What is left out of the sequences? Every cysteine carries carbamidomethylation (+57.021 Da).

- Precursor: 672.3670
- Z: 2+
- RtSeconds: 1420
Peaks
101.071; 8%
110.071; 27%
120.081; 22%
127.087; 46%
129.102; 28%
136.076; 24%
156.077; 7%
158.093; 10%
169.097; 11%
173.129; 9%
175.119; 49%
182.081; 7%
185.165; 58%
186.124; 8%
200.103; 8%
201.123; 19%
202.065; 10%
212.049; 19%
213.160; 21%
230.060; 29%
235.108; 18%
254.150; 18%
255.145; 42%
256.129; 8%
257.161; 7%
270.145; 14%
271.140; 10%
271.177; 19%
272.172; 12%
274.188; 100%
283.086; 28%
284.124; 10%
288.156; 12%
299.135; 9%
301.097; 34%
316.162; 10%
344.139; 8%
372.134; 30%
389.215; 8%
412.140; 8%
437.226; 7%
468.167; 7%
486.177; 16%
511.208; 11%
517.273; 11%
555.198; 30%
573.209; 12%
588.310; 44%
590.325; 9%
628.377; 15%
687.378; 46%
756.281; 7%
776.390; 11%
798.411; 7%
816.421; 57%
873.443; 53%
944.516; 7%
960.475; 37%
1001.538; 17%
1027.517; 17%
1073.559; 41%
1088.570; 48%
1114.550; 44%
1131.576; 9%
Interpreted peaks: nothing assigned
Call: none found
Neutral mass: 1342.719 Da

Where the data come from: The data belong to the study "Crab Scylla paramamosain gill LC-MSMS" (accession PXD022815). The sample was obtained from Scylla paramamosain. The digestion used trypsin. How were the spectra acquired? On Orbitrap Fusion Lumos, using HCD.